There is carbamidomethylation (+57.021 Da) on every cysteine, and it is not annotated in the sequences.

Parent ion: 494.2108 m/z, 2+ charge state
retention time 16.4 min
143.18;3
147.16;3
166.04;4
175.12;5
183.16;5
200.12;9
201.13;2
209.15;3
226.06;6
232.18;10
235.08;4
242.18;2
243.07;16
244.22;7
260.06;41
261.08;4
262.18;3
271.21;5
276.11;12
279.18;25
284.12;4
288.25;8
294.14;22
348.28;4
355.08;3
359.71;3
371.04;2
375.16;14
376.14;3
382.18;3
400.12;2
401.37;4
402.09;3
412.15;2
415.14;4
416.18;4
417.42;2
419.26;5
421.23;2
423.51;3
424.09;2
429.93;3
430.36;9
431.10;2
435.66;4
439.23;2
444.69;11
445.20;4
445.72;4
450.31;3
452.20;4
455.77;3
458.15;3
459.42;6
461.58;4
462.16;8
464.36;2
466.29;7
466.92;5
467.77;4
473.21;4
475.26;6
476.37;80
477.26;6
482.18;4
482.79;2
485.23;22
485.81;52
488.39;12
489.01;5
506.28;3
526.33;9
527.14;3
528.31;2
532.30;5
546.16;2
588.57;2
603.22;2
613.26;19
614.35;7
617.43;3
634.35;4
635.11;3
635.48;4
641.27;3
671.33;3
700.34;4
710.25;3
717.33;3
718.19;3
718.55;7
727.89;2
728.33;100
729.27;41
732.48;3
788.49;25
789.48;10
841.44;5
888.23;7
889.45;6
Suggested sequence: VCDSSYTR (prob. 99%)
Formula: C39H62N12O16S
Monoisotopic mass: 986.4127 Da
Precursor mass error: -5.8 ppm
Bond coverage: 7 of 7
Organism: Prymnesium parvum
Observed mass: 986.407 Da
Order taken from the database: none
Matched peaks:
| m/z | ion |
|---|---|
| 728.33 | y6+ |
| 729.27 | y6+ iso1 |
| 260.06 | b2+ |
| 485.23 | p-H2O++ |
| 613.26 | y5+ |
| 243.07 | b2-NH3+ |
| 375.16 | b3+ |
| 276.11 | y2+ |
| 444.69 | y7++ |
| 232.18 | a2+ |
| 526.33 | y4+ |
| 462.16 | b4+ |
| 614.35 | y5+ iso1 |
| 175.12 | y1+ |
| 527.14 | y4+ iso1 |
| 710.25 | y6-H2O+ |
| 376.14 | b3+ iso1 |
| 421.23 | y3-H2O+ |
| 439.23 | y3+ |

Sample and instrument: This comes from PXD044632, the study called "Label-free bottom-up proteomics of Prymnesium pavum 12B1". The sample material stems from Prymnesium parvum. Conditions of this sample: strain: 12B1; material: lyophilized cell pellet; extract: tryptic peptides (urea/SDS lysate). The digest was prepared with trypsin. Mass spectrometer: Orbitrap Fusion. Fragmentation method: CID. The fragment scans are low resolution (about ±0.5 m/z).